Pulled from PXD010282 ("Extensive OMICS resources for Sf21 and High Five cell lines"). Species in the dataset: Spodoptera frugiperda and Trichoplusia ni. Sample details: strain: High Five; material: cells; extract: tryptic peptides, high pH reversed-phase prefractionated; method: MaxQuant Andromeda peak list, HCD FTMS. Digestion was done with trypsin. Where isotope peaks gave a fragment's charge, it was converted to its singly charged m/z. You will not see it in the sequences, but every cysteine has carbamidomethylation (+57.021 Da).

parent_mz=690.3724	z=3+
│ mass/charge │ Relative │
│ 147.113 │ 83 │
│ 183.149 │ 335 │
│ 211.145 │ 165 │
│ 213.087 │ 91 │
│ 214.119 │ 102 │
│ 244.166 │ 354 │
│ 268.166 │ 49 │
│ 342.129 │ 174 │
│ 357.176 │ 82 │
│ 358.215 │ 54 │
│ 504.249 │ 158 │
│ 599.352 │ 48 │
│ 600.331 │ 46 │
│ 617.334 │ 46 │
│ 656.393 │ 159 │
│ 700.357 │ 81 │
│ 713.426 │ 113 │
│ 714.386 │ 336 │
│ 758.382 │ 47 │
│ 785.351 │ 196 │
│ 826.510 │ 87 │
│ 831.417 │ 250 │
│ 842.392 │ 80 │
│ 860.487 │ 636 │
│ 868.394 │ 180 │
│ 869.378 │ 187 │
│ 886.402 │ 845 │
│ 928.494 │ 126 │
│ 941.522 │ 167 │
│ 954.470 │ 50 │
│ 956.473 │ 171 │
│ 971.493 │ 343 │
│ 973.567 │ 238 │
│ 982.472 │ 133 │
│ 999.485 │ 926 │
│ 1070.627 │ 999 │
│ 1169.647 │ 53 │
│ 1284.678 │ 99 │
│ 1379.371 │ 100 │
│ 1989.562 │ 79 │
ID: [+43.0058]-AVADGRGDTIPIFLQDIPK [very likely, 85%]; alternatively other [long shot, 15%]
Mods: carbamylation on the N-terminus
Monoisotopic mass: 2068.0953 Da
Mass error: +0.0 ppm
Explained intensity: 79%
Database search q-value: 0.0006
Protein's organism: Trichoplusia ni
Residues whose order the peaks leave open: A1-V2, A3-D8, Q15-I17
Peak assignments: 1070.627 -> y9+; 999.485 -> b10+; 886.402 -> b9+; 860.487 -> y7+; 244.166 -> y2+; 971.493 -> a10+; 714.386 -> int(PIFLQD); 183.149 -> int(IP-CO); 973.567 -> y8+; 785.351 -> b8+; 869.378 -> b9-NH3+; 868.394 -> b9-H2O+; 211.145 -> int(IP); 504.249 -> int(FLQD); 982.472 -> b10-NH3+; 928.494 -> y17++; 713.426 -> y6+; 214.119 -> b2+; 147.113 -> y1+; 357.176 -> int(LQD); 358.215 -> int(PIF); 599.352 -> int(PIFLQ); 600.331 -> y5+